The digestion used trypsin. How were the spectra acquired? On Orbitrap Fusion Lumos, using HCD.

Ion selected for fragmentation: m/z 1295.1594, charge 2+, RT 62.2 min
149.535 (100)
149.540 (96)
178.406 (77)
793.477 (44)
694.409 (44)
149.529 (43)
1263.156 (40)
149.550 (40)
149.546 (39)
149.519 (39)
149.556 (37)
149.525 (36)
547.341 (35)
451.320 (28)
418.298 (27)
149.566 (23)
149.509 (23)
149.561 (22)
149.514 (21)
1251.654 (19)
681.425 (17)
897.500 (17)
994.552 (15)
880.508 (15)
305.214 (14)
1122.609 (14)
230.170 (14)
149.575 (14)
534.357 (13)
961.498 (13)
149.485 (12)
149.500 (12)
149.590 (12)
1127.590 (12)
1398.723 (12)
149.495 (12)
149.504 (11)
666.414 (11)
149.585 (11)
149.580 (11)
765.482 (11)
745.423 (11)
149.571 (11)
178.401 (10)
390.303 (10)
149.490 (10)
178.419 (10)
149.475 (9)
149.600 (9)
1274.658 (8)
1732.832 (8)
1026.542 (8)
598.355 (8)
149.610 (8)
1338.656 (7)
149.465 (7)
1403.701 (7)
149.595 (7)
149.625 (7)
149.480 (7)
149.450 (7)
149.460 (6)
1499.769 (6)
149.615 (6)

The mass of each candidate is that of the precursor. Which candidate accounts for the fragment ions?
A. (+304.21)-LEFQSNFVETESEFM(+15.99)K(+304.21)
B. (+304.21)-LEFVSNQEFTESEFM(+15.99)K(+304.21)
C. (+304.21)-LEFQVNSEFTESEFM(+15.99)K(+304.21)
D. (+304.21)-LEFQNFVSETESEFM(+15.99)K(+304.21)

Answer: B

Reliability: near certain, 99%
Fragment matches: 305.21 = cleaved tag | 390.30 = a1 | 418.30 = b1 | 451.32 = y1 | 534.36 = y2-64 | 547.34 = b2 | 598.36 = y2 | 666.41 = a3 | 681.43 = y3-64 | 694.41 = b3 | 745.42 = y3 | 765.48 = a4 | 793.48 = b4 | 880.51 = b5 | 897.50 = y5-64 | 961.50 = y5 | 994.55 = b6 | 1026.54 = y6-64 | 1122.61 = b7 | 1127.59 = y7-64 | 1251.65 = b8 | 1263.16 = precursor-64(2+) | 1274.66 = y8-64 | 1338.66 = y8 | 1398.72 = b9 | 1403.70 = y9-64 | 1499.77 = b10 | 1732.83 = y12-64